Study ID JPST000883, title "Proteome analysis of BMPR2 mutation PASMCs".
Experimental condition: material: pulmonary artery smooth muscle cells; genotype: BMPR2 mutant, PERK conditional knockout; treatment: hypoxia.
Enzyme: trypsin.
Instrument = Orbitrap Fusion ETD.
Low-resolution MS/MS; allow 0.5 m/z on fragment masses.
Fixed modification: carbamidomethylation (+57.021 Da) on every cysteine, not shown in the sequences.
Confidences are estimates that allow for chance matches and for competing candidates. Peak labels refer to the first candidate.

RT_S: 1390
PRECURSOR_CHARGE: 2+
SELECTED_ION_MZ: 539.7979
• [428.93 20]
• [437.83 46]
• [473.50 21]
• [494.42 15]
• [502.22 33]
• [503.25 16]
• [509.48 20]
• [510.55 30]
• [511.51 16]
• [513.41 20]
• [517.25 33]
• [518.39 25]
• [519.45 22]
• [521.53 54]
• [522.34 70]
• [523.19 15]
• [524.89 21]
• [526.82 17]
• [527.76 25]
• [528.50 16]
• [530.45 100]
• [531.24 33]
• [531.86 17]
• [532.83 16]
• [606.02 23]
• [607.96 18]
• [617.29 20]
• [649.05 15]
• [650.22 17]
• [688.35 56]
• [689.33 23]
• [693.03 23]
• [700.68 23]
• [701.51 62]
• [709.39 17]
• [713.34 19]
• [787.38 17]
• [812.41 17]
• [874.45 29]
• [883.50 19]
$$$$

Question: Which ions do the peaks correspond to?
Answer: y8++ 437.83, y4 502.22, p-H2O++ 530.45, y5 617.29, y6 688.35, y6 iso1 689.33, y7 787.38, y8 874.45

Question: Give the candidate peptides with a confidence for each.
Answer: GFSVADVQKK - secure, 99%

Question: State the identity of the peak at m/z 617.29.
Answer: m/z 617.29 represents y5, namely the last 5 residues (DVQKK), charge 1+.

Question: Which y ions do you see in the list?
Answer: y4, y5, y6, y7 and y8.

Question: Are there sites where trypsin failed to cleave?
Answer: 1; cleavage was missed after K9.